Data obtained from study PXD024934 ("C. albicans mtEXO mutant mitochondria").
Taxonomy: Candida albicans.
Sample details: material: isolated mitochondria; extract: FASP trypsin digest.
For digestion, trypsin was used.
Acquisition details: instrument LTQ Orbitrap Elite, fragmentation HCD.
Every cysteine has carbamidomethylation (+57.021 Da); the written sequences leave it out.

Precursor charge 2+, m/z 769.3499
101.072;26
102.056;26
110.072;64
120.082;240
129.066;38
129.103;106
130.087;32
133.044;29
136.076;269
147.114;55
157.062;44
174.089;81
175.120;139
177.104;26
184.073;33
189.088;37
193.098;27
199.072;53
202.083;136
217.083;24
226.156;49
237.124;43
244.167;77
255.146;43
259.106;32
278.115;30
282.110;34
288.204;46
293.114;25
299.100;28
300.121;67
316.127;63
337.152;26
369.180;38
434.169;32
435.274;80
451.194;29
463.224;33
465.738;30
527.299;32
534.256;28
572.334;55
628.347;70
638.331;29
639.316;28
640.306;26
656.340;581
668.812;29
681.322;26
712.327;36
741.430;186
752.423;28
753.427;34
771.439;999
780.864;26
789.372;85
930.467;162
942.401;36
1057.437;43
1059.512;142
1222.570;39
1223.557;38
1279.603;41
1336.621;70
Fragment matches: y1 175.120; y2 288.204; y3 435.274; y4 572.334; y7 930.467; y7 2+ 465.738; y8 1059.512; y9 1222.570; y10 1279.603; y10 2+ 640.306; y11 1336.621; y11 2+ 668.812; y12 2+ 712.327; b2 202.083; b3 259.106; b4 316.127; y6-H2O 752.423; b2-H2O 184.073; b4-NH3 299.100; a2 174.089; int(GGY) 278.115; int(YE) 293.114; immonium E 102.056; immonium H 110.072; immonium F 120.082; immonium C(cam) 133.044; immonium Y 136.076
Hits:
  NSGGYECPTHFIR: near certain
PTMs: only the fixed ones
Elemental formula: C66H96N20O21S
Theoretical neutral mass: 1536.6780 Da
Mass error: +4.7 ppm
Matched intensity: 38%
Protein: peptide-methionine (S)-S-oxide reductase (MXR1, Q5AD39)
Species: Candida albicans
Residues the ladder does not order: C7-T9